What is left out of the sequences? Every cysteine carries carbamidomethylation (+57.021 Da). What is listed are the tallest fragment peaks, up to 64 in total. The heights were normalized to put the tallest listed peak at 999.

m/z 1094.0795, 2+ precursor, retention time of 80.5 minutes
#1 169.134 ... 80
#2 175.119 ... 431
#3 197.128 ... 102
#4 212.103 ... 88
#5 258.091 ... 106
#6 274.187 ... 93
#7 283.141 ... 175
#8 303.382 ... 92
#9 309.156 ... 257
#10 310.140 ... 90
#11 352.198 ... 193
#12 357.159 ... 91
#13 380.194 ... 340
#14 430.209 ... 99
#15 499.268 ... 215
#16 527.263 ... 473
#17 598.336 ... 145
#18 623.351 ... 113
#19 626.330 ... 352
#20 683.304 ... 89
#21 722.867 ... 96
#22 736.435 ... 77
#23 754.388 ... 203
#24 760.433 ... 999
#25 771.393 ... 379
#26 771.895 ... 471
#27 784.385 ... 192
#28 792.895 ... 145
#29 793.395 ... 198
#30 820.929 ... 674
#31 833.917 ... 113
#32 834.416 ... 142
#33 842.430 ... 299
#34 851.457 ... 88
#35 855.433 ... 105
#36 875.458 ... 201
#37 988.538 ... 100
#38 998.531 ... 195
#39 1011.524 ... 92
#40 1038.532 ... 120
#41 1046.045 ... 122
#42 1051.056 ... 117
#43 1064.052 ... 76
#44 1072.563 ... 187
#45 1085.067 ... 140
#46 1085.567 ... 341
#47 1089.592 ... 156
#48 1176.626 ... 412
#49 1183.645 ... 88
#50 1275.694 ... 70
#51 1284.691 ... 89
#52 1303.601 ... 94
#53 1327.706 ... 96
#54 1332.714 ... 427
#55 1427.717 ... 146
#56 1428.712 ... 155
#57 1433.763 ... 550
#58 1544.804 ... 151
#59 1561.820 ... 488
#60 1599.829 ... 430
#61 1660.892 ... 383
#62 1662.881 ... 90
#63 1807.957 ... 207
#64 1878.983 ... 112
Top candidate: PPNAFVQTGVSTIDGTNTLVR
Match confidence: 0.99
Next best: none
Precursor mass error: +5.2 ppm
Matched intensity: 62%
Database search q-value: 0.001
Source protein: A-type ATP synthase subunit B (atpB, Q6LYE6)
Position in protein: 128-148
Cleavage: one end was not made by the enzyme
Assigned peaks: y7 at 760.433; y14 at 1433.763; y15 at 1561.820; b5 at 527.263; y1 at 175.119; y13 at 1332.714; y11 at 1176.626; y16 at 1660.892; b6 at 626.330; parent-NH3(2+) at 1085.567; b4 at 380.194; b3 at 309.156; a5 at 499.268; y17 at 1807.957; b7 at 754.388; y8 at 875.458; a4 at 352.198; y10-NH3 at 1072.563; internal PNA at 283.141; y10 at 1089.592; b14 isotope at 1428.712; y15-NH3 at 1544.804; b14 at 1427.717; a6 at 598.336; parent-H2O(2+) at 1085.067; y18 at 1878.983; b8 at 855.433; y9 at 988.538; internal PNAF at 430.209; y2 at 274.187; b10 at 1011.524; internal PN at 212.103; y12 at 1275.694

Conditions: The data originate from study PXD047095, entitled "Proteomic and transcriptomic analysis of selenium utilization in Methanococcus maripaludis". The sample comes from Methanococcus maripaludis. Digestion protease: trypsin. MS instrument: Q Exactive | fragmentation: HCD.